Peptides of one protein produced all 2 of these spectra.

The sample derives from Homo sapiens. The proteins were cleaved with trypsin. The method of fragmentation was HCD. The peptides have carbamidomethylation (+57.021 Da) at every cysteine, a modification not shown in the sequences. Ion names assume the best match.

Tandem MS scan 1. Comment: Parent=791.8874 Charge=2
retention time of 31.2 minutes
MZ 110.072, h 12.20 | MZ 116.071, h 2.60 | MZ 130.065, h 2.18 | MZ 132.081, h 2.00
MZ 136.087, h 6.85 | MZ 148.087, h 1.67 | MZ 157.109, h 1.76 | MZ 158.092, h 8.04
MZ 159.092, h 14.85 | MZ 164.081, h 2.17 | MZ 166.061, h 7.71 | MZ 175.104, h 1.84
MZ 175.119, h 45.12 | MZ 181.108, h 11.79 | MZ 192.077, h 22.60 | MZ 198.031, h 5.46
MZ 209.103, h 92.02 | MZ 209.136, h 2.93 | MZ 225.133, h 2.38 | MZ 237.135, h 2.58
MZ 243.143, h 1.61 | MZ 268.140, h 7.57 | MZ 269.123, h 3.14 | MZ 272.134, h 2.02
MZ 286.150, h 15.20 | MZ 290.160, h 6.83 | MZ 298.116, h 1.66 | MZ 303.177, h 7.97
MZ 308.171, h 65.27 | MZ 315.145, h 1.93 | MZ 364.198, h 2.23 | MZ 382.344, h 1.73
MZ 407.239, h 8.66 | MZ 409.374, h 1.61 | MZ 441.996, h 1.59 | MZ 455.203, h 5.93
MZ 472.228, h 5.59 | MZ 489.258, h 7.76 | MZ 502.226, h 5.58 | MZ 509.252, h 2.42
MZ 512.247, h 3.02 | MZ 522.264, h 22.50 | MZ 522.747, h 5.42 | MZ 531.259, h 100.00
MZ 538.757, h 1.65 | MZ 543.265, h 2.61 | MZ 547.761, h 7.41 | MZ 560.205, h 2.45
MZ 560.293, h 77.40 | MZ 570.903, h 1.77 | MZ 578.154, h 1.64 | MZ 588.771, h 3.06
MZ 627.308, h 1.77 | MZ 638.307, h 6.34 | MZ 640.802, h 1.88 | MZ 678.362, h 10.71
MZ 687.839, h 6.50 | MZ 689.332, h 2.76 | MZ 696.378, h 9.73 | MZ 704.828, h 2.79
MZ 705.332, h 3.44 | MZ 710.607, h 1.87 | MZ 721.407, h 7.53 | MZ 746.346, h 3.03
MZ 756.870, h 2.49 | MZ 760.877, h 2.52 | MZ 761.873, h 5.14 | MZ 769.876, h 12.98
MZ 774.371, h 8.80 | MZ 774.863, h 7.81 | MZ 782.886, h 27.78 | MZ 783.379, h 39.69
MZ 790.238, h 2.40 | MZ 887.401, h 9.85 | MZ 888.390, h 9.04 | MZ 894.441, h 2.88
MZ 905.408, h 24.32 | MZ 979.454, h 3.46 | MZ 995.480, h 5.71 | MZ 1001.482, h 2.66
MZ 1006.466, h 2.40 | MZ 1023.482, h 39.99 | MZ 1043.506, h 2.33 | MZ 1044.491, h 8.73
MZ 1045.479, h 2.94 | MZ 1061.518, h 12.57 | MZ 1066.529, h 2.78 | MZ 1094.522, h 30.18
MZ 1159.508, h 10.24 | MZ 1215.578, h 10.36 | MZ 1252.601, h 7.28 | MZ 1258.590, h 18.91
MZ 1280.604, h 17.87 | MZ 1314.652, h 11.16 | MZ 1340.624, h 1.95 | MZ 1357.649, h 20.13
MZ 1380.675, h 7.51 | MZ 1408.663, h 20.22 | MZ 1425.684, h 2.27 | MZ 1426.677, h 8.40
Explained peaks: y1 +R at 175.119, y2 +Q at 303.177, y3 +W at 489.258, y4 +A at 560.293, y5 +E at 689.332, y7 +DT at 905.408, y8 +R at 1061.518, y8(2+) at 531.259, y9(2+) +D at 588.771, y10(2+) +V at 638.307, y11(2+) +V at 687.839, b2 +AH at 209.103, b3 +V at 308.171, b4 +V at 407.239, b5 +D at 522.264, b6 +R at 678.362, b8 +DT at 894.441, b9 +E at 1023.482, b9(2+) at 512.247, b10 +A at 1094.522, b10(2+) at 547.761, b11 +W at 1280.604, b11(2+) at 640.802, b12 +Q at 1408.663, b12(2+) at 704.828, y1-H2O at 157.109, y1-NH3 at 158.092, y2-NH3 at 286.150, y3-NH3 at 472.228, y4-NH3 at 543.265, y7-H2O at 887.401, y7-NH3 at 888.390, y8-H2O at 1043.506, y8-NH3 at 1044.491, y8-NH3(2+) at 522.747, y9-NH3 at 1159.508, y10-NH3 at 1258.590, y11-NH3 at 1357.649, b3-H2O at 290.160, b9-NH3 at 1006.466, b10-H2O(2+) at 538.757, a2 at 181.108, a10 at 1066.529, a11 at 1252.601, precursor-H2O(2+) at 782.886, precursor-NH3(2+) at 783.379, internal HV at 237.135, internal DR at 272.134, internal WQ at 315.145, internal RDTE at 502.226, imm. H at 110.072, imm. W at 159.092, b12(2+) M+1 at 705.332
Call: AHVVDRDTEAWQR
Reliability: 0.99

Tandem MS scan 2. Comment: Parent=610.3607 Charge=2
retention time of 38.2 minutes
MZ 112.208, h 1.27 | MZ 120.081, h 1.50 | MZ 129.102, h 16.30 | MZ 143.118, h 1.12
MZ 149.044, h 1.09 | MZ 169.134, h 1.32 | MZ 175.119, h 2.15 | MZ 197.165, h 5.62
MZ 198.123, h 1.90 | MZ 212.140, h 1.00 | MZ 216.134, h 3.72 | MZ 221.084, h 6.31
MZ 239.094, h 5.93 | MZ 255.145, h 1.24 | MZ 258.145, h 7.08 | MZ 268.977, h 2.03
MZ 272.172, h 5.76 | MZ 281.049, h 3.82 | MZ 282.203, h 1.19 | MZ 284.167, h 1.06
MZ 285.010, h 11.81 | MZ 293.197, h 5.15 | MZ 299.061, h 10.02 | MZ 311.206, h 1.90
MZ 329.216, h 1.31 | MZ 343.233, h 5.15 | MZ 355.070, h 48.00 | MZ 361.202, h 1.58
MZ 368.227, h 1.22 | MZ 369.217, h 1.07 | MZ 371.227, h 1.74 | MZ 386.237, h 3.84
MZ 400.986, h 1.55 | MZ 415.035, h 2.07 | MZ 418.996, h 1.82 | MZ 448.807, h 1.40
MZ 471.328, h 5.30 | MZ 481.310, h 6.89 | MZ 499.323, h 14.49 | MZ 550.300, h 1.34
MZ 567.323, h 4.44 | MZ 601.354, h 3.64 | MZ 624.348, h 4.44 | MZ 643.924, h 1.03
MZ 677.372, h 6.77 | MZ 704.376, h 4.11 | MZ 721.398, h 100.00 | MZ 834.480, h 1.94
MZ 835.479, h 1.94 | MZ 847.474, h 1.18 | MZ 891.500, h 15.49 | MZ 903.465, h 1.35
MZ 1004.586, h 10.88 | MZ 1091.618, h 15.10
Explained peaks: y1 +R at 175.119, y2 +P at 272.172, y5 +PPT at 567.323, y6 +G at 624.348, y7 +P at 721.398, y7(2+) at 361.202, y8 +L at 834.480, y9 +G at 891.500, y10 +L at 1004.586, y11 +S at 1091.618, b2 +KS at 216.134, b3 +L at 329.216, b4 +G at 386.237, b5 +L at 499.323, y2-NH3 at 255.145, y5-NH3 at 550.300, y7-NH3 at 704.376, b2-H2O at 198.123, b3-H2O at 311.206, b4-H2O at 368.227, b5-H2O at 481.310, a5 at 471.328, precursor-H2O(2+) at 601.354, internal SLG at 258.145, internal SLGL at 371.227, y8 M+1 at 835.479
Call: KSLGLPGPPTPR
Reliability: 0.99

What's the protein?
Endonuclease V (ENDOV, Q8N8Q3).

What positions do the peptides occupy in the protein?
AHVVDRDTEAWQR (26-38), KSLGLPGPPTPR (249-260).

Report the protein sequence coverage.
The peptides cover 25 of the 282 residues, i.e. 9%.